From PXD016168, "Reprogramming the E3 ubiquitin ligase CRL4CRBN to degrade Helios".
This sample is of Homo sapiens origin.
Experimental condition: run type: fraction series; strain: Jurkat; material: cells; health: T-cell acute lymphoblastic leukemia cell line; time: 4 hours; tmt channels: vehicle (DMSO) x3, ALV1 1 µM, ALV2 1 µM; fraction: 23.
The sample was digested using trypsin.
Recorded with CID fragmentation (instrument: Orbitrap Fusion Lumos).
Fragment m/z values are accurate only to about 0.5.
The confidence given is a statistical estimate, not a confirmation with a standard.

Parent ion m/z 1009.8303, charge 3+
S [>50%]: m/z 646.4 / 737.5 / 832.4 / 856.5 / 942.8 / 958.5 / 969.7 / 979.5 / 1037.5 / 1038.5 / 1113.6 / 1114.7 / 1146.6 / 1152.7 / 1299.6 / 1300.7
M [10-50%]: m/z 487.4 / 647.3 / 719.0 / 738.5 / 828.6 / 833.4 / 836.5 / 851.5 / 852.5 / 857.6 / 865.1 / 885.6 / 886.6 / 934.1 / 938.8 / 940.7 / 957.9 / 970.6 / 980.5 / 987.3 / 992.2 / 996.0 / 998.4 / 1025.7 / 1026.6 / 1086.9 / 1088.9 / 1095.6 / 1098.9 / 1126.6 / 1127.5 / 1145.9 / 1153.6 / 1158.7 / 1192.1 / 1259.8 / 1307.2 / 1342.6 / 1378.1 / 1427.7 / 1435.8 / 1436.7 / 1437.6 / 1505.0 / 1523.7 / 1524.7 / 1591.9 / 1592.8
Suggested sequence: [+229.1629]-SQSNPILGSPFFSHFDGQDSYAAAVR
Probability correct: 99%
Theoretical neutral mass: 3026.4725 Da
Share of listed intensity explained: 61%
Bond coverage: 16 of 25
Protein match: Mitogen-activated protein kinase kinase kinase 20 (MAP3K20, Q9NYL2)
Order not shown by the fragments: S1-N4, P5-I6, G8-S9, P10-F12, S20-Y21
Annotated peaks: y5 487.4, b4 646.4, b4 13C 647.3, y13²⁺ 719.0, y7 737.5, y7 13C 738.5, b6 856.5, b6 13C 857.6, b14²⁺ 865.1, b15²⁺ 938.8, y17²⁺ 957.9, b7 969.7, b7 13C 970.6, y9 980.5, b16²⁺ 996.0, y10 1037.5, y10 13C 1038.5, y20²⁺ 1086.9, b18²⁺ 1088.9, b9-H2O 1095.6, b9 1113.6, b9 13C 1114.7, b19²⁺ 1145.9, y11 1152.7, y11 13C 1153.6, y12 1299.6, y12 13C 1300.7, b23²⁺ 1342.6, b24²⁺ 1378.1, b25²⁺ 1427.7, y13 1436.7, y13 13C 1437.6, b12 1505.0, y14 1523.7, y14 13C 1524.7, b13 1591.9, b13 13C 1592.8